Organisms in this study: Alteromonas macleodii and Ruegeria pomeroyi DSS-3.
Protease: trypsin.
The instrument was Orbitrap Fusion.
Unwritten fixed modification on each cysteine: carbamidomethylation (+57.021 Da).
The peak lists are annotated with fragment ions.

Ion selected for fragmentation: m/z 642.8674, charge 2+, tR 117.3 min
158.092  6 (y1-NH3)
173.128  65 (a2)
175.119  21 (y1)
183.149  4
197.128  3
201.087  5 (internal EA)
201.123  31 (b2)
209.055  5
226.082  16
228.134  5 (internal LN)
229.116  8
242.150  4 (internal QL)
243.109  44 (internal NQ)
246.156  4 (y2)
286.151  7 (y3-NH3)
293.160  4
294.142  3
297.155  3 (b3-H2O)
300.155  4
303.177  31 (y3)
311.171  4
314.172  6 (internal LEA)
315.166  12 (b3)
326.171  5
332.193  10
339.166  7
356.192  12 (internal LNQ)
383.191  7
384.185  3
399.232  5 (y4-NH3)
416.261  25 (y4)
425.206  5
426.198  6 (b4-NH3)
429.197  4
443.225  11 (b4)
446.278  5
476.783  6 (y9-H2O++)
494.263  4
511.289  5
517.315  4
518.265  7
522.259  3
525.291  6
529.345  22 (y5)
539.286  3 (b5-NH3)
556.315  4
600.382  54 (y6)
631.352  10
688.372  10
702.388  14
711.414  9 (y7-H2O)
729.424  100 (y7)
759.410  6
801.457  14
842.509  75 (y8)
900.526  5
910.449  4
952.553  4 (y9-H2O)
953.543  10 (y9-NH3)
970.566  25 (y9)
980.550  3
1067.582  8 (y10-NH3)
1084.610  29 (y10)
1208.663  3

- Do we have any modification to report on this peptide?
  No, none to report.

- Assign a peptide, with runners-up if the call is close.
  SLNQLEALLGAR
Chance of being right: 0.99
Likely co-fragmented peptide: VEAEVGPIDIVVANAGITR [z=3] - 229.116 -> b2; 300.155 -> b3; 429.197 -> b4; 631.352 -> y6; 702.388 -> y7; 801.457 -> y8; 900.526 -> y9; 910.449 -> b9